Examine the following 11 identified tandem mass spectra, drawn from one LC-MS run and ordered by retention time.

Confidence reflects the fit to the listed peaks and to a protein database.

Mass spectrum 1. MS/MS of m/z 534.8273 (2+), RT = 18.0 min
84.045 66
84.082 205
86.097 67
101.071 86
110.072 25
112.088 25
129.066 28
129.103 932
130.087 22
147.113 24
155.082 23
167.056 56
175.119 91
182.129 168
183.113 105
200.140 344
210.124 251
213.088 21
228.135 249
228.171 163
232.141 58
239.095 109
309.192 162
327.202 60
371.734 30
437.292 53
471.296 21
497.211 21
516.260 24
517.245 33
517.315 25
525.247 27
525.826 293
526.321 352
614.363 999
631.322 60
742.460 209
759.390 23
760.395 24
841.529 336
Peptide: QVVKPGLATR
Confidence: 90%
Calculated mass: 1067.6451 Da
Bond coverage: 5 of 9
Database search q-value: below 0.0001
Stretches of unproven order: Q1-V2, G6-T9
Peaks accounted for:
84.045  immonium Q-NH3
84.082  immonium K-NH3
86.097  immonium L/I
101.071  a1
112.088  immonium R-NH3
155.082  PG internal
175.119  y1
200.140  a2
210.124  b2-H2O
228.135  b2
228.171  VK internal
309.192  b3-H2O
327.202  b3
371.734  y7 2+
437.292  b4-H2O
517.315  y5
525.826  parent-H2O 2+
526.321  parent-NH3 2+
614.363  y6
742.460  y7
841.529  y8

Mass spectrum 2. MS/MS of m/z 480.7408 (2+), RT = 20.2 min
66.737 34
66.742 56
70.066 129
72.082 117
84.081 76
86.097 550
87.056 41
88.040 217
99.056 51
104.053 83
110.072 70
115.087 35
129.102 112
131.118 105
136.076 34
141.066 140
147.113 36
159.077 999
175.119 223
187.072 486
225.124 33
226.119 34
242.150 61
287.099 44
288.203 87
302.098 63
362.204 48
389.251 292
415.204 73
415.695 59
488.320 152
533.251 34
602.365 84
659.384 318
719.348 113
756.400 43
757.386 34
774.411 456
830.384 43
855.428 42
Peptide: DADGNVTLR
Confidence: 99%
Calculated mass: 959.4672 Da
Bond coverage: 7 of 8
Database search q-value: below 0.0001
Stretches of unproven order: D1-A2
Peaks accounted for:
72.082  immonium V
86.097  immonium L/I
87.056  immonium N
88.040  a1
159.077  a2
175.119  y1
187.072  b2
287.099  DGN internal
288.203  y2
302.098  b3
389.251  y3
488.320  y4
602.365  y5
659.384  y6
756.400  y7-H2O
757.386  y7-NH3
774.411  y7

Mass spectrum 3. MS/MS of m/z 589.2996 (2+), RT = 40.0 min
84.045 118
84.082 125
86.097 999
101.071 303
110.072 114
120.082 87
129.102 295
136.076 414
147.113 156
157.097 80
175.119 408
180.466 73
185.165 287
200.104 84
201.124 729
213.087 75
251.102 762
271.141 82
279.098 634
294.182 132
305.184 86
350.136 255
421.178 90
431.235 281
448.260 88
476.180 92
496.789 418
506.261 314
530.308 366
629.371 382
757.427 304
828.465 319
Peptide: DYAAQVVANAR
Confidence: 99%
Calculated mass: 1176.5887 Da
Bond coverage: 7 of 10
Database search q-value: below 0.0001
Stretches of unproven order: D1-Y2, A8-A10
Peaks accounted for:
84.045  immonium Q-NH3
101.071  immonium Q
136.076  immonium Y
175.119  y1
200.104  AQ internal
251.102  a2
271.141  AAQ internal
279.098  b2
350.136  b3
421.178  b4
431.235  y4
530.308  y5
629.371  y6
757.427  y7
828.465  y8

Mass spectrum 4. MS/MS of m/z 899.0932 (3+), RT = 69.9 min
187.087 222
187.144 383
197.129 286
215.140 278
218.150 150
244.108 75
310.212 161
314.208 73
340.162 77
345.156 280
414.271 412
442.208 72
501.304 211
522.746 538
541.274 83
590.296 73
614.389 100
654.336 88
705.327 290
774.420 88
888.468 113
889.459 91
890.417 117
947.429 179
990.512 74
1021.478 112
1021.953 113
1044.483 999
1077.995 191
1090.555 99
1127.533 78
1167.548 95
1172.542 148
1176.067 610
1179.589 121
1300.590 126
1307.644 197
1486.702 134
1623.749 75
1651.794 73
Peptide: TGWPVIMDATHSVQQPGGQGGSSGGQR
Confidence: 90%
Calculated mass: 2694.2569 Da
Bond coverage: 11 of 26
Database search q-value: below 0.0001
Stretches of unproven order: T1-W3, I6-T10, S12-V13, G18-Q19, G20-R27
Peaks accounted for:
197.129  PV internal
244.108  GW internal
310.212  PVI internal
340.162  QPGG internal
345.156  b3
442.208  b4
522.746  y12 2+
541.274  b5
705.327  y8
890.417  y10
947.429  y11
1044.483  y12
1077.995  y22 2+
1127.533  y23 2+
1167.548  y24-NH3 2+
1172.542  y13
1176.067  y24 2+
1300.590  y14
1486.702  y16
1623.749  y17
1651.794  b15

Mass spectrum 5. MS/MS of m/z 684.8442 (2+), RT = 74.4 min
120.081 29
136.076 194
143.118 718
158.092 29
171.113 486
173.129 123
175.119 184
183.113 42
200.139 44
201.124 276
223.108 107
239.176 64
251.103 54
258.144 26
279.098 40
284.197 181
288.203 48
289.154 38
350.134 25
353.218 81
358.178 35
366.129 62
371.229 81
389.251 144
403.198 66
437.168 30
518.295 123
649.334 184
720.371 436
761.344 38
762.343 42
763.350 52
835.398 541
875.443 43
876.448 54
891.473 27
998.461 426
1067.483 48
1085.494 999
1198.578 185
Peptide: GIISYDAMETIR
Confidence: 99%
Calculated mass: 1367.6755 Da
Bond coverage: 10 of 11
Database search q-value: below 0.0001
Stretches of unproven order: G1-I2
Peaks accounted for:
136.076  immonium Y
143.118  a2
158.092  y1-NH3
171.113  b2
173.129  IS-CO internal
175.119  y1
183.113  IS-H2O internal
201.124  IS internal
223.108  SY-CO internal
251.103  SY internal
279.098  YD internal
284.197  b3
288.203  y2
350.134  YDA internal
353.218  b4-H2O
366.129  SYD internal
371.229  b4
389.251  y3
437.168  SYDA internal
518.295  y4
649.334  y5
720.371  y6
835.398  y7
998.461  y8
1067.483  y9-H2O
1085.494  y9
1198.578  y10

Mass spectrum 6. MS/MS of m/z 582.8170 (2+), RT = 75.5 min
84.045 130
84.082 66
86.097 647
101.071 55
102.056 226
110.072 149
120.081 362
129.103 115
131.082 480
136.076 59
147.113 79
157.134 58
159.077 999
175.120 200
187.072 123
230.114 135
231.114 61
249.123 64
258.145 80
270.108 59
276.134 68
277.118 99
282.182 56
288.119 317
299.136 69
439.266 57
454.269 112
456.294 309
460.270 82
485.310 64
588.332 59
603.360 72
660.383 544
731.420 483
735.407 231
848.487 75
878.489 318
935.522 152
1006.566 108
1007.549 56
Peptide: SAASLFQAIEK
Confidence: 99%
Calculated mass: 1163.6186 Da
Bond coverage: 6 of 10
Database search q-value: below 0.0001
Stretches of unproven order: S1-A2, Q7-E10
Peaks accounted for:
84.045  immonium E-H2O
84.082  immonium K-NH3
86.097  immonium L/I
101.071  immonium Q
102.056  immonium E
120.081  immonium F
129.103  y1-H2O
131.082  a2
147.113  y1
159.077  b2
230.114  b3
258.145  y2-H2O
276.134  FQ internal
299.136  b4-H2O
588.332  y5
735.407  y6
848.487  y7
935.522  y8
1006.566  y9
Likely interfering peptide: TGEFAGFPLAR/2 at m/z 583.30, with y1 175.120, b3 288.119, y4 456.294, y5 603.360, y6 660.383, y7 731.420, y8 878.489

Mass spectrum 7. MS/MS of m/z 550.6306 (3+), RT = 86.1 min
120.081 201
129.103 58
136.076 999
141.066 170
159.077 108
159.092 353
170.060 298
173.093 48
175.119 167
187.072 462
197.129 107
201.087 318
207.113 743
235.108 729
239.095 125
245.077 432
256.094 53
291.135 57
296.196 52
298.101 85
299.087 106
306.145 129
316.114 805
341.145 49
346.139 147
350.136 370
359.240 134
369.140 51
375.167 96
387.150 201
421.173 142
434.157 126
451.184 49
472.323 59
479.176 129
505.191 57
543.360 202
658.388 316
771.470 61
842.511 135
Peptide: WQAGHDLALDALIAR
Confidence: 99%
Calculated mass: 1648.8685 Da
Bond coverage: 7 of 14
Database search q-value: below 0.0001
Stretches of unproven order: W1-L7, I13-A14
Peaks accounted for:
159.092  immonium W
175.119  y1
359.240  y3
472.323  y4
543.360  y5
658.388  y6
771.470  y7
842.511  y8

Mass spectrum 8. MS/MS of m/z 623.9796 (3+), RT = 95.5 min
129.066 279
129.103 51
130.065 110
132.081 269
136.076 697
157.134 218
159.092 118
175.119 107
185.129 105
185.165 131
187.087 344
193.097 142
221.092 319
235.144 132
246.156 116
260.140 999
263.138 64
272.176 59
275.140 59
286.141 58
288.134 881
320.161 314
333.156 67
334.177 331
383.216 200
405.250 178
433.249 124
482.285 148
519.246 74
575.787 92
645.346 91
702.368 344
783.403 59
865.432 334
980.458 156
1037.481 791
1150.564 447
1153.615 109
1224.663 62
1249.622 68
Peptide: TWLGYVIGDYGYVHAR
Confidence: 99%
Calculated mass: 1868.9210 Da
Bond coverage: 12 of 15
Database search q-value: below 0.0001
Stretches of unproven order: T1-W2, L3-Y5
Peaks accounted for:
136.076  immonium Y
159.092  immonium W
175.119  y1
193.097  GY-CO internal
221.092  GY internal
235.144  YV-CO internal
246.156  y2
260.140  a2
263.138  YV internal
286.141  IGD internal
288.134  b2
320.161  GYV internal
334.177  LGY internal
383.216  y3
482.285  y4
519.246  y9 2+
575.787  y10 2+
645.346  y5
702.368  y6
865.432  y7
980.458  y8
1037.481  y9
1150.564  y10
1249.622  y11

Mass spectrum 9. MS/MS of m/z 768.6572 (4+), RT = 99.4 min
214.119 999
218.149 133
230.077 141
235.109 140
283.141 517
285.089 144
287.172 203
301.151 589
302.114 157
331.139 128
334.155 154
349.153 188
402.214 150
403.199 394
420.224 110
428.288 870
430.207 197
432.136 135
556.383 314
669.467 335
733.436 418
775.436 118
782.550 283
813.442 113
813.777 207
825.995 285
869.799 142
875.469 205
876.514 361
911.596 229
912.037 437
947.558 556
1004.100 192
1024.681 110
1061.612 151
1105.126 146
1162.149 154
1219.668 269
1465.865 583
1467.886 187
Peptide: VNSFWDNSDLAATGKPSGAELELLKPLAK
Confidence: 99%
Calculated mass: 3070.5975 Da
Bond coverage: 20 of 28
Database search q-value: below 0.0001
Stretches of unproven order: V1-N2, G14-K15, P16-E20, P26-L27, A28-K29
Peaks accounted for:
214.119  b2
218.149  y2
230.077  DN internal
235.109  SF internal
283.141  b3-H2O
287.172  TGK internal
301.151  b3
302.114  WD internal
331.139  NSF-H2O internal
334.155  FW internal
349.153  NSF internal
428.288  y4
430.207  b4-H2O
432.136  DNSD internal
556.383  y5
669.467  y6
733.436  y14 2+
782.550  y7
813.442  y24 3+
813.777  y24 3+ isotope
825.995  y16 2+
875.469  y25 3+
876.514  y17 2+
911.596  y8
912.037  y18 2+
947.558  y19 2+
1004.100  y20 2+
1024.681  y9
1061.612  y21 2+
1105.126  y22 2+
1162.149  y23 2+
1219.668  y24 2+
1465.865  y14

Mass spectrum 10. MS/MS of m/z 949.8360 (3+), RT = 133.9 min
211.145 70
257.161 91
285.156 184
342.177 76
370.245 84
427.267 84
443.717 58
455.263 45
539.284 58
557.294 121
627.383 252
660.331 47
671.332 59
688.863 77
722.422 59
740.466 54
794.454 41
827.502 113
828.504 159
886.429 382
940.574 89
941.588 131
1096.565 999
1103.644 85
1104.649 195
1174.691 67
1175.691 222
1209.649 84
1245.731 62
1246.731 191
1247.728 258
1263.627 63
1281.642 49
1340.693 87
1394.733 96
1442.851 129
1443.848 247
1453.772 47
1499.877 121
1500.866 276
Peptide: ESGLGINPQLNGTIIMLPIPELNEER
Confidence: 90%
Calculated mass: 2846.4848 Da
Bond coverage: 9 of 25
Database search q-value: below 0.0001
Stretches of unproven order: E1-I6, P8-T13, P18-I19, P20-E21, L22-R26
Peaks accounted for:
285.156  GIN internal
443.717  y7 2+
539.284  b6-H2O
557.294  b6
660.331  y5
671.332  b7
886.429  y7
1096.565  y9
1209.649  y10
1263.627  b13-H2O
1281.642  b13
1340.693  y11
1394.733  b14
1453.772  y12

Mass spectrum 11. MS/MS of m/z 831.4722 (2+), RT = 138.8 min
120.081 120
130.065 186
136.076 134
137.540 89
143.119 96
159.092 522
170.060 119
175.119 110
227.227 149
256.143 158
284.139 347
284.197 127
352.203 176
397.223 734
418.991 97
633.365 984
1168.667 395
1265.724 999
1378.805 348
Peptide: WPLPPDLVQVLTGAR
Confidence: 90%
Calculated mass: 1660.9301 Da
Bond coverage: 4 of 14
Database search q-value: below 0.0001
Stretches of unproven order: W1-P2, P5-A14
Peaks accounted for:
159.092  immonium W
175.119  y1
256.143  a2
284.139  b2
397.223  b3
633.365  y12 2+
1168.667  y11
1265.724  y12
1378.805  y13

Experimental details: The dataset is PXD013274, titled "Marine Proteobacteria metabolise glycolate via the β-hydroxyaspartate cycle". Sample from Paracoccus denitrificans PD1222. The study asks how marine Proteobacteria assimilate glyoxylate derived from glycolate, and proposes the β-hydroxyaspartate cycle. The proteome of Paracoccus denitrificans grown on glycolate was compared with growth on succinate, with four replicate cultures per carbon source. The sample: strain: PD1222; material: cells; time: mid-exponential phase; extract: SDS lysate, tryptic peptides (SP3). The digesting enzyme was trypsin. Mass spectrometer: Q Exactive.